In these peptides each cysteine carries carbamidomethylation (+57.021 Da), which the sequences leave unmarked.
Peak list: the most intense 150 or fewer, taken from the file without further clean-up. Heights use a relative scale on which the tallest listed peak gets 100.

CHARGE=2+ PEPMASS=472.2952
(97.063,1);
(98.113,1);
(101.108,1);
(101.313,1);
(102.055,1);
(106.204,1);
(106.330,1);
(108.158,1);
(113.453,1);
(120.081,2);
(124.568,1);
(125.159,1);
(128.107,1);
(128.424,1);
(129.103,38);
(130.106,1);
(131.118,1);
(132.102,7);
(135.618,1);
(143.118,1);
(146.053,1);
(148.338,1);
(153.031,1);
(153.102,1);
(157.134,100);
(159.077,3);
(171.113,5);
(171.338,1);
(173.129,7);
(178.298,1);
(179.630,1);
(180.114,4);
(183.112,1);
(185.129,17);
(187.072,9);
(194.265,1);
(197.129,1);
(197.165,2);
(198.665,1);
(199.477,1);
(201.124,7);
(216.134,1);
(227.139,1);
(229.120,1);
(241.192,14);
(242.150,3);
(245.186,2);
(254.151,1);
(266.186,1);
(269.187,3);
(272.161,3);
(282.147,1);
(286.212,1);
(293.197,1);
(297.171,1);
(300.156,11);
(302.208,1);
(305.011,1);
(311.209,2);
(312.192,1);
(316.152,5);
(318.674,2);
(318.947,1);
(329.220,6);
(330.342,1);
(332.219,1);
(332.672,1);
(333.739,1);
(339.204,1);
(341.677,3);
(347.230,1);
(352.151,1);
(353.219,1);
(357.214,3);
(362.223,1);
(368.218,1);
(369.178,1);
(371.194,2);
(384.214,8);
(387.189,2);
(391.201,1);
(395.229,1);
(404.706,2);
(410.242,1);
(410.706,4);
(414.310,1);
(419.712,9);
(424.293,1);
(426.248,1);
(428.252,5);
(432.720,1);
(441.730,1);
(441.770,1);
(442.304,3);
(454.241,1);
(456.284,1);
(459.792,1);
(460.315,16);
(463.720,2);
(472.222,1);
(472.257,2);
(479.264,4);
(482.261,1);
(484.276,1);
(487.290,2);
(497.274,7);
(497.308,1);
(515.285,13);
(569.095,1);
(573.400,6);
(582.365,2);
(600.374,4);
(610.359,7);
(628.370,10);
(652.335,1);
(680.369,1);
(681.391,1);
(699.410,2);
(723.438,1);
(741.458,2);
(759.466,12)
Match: AIGEIKSLL, confident, 99%
Modifications: none | Calculated monoisotopic mass: 942.5750 Da | Backbone bonds with an ion: 7 of 8 | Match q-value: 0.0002 | From protein: Succinate dehydrogenase [ubiquinone] iron-sulfur subunit, mitochondrial (sdhb-1, Q09545) | Location: 276-284 | Organism: Caenorhabditis elegans | Precursor neutral mass: 942.576 Da | Cleavage: one end was not made by the enzyme
Matched peaks: 101.108 -> imm K | 102.055 -> imm E | 132.102 -> y1 | 143.118 -> internal IG-28 | 157.134 -> a2 | 159.077 -> internal GE-28 | 171.113 -> internal IG | 173.129 -> internal SL-28 | 183.112 -> internal SL-18 | 185.129 -> b2 | 187.072 -> internal GE | 201.124 -> internal SL | 216.134 -> internal KS | 242.150 -> b3 | 245.186 -> y2 | 282.147 -> internal IGE-18 | 300.156 -> internal IGE | 311.209 -> internal IKS-18 | 329.220 -> internal IKS | 332.219 -> y3 | 371.194 -> b4 | 428.252 -> internal GEIK | 442.304 -> y4-18 | 456.284 -> a5 | 460.315 -> y4 | 484.276 -> b5 | 573.400 -> y5 | 681.391 -> b7-18 | 699.410 -> b7 | 741.458 -> y7-18 | 759.466 -> y7

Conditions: In terms of species, the sample is from Caenorhabditis elegans. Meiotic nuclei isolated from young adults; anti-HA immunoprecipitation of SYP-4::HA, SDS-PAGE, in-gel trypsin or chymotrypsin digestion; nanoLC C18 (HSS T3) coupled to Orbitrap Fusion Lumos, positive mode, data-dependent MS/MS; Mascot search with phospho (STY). Conditions of this sample: strain: syp-4::ha(ie29); gfp::cosa-1(meIs8); genotype: HA-tagged SYP-4, GFP-tagged COSA-1; material: meiotic nuclei from germline; time: young adult (48 hours after L1); medium: peptone-enriched nematode growth medium with E. coli OP50; treatment: bait: anti-HA antibody (SYP-4::HA); extract: anti-HA immunoprecipitation, in-gel digestion. The protease used was chymotrypsin.